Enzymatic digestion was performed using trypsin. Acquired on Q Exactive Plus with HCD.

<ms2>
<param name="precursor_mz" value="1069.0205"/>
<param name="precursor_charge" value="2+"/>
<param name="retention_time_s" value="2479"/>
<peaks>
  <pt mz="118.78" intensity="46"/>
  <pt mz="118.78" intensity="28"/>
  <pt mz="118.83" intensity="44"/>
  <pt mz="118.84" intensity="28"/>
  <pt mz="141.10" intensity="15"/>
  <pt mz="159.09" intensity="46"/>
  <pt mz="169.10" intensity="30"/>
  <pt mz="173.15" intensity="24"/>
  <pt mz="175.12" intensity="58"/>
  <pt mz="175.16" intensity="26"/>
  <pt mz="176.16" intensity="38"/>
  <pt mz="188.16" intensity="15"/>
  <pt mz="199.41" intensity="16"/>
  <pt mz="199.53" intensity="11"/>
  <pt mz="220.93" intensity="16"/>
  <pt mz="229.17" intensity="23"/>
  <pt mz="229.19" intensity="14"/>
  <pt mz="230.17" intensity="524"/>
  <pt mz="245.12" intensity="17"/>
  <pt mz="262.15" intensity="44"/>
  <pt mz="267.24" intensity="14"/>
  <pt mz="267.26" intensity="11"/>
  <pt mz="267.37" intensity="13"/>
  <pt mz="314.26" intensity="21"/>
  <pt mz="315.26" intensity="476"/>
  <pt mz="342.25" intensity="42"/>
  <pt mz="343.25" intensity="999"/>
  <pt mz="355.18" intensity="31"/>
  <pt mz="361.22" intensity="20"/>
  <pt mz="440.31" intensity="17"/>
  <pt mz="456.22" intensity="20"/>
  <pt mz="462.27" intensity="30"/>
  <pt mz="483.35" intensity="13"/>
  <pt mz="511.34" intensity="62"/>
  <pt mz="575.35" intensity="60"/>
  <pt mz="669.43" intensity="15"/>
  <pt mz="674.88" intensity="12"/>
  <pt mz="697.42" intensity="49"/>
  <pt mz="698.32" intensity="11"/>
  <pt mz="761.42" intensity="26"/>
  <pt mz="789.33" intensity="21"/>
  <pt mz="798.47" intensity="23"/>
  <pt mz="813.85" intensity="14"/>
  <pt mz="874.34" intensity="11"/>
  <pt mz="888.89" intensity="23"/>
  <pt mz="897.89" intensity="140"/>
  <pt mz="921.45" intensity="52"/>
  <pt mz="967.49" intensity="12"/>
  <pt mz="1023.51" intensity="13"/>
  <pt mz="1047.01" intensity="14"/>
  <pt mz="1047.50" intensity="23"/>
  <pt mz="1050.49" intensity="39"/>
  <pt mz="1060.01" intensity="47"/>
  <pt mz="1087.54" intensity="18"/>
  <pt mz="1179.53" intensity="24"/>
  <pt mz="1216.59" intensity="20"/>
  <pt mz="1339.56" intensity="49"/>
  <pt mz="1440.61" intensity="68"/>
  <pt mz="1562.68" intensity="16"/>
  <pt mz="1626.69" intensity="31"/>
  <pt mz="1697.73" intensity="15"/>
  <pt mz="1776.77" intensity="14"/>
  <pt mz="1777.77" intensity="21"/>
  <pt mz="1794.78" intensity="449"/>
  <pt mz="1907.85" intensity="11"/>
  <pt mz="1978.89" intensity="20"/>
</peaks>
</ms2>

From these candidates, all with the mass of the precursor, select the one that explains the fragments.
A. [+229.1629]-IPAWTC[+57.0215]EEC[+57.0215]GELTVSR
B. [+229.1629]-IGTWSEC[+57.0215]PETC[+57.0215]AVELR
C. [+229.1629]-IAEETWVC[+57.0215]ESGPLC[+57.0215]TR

(A)

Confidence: confident
Assigned peaks: int PA-CO = 141.10; imm W = 159.09; int PA = 169.10; y1 = 175.12; cleaved tag = 230.17; y2-NH3 = 245.12; y2 = 262.15; a1 = 315.26; b1 = 343.25; int PAW = 355.18; y3 = 361.22; b2 = 440.31; int PAWT = 456.22; y4 = 462.27; a3 = 483.35; b3 = 511.34; y5 = 575.35; a4 = 669.43; b4 = 697.42; y7 = 761.42; b5 = 798.47; y13++ = 813.85; y15-H2O++ = 888.89; y15++ = 897.89; y8 = 921.45; y9 = 1050.49; parent-H2O++ = 1060.01; b7 = 1087.54; y10 = 1179.53; b8 = 1216.59; y11 = 1339.56; y12 = 1440.61; b11 = 1562.68; y13 = 1626.69; y14 = 1697.73; y15-H2O = 1776.77; y15-NH3 = 1777.77; y15 = 1794.78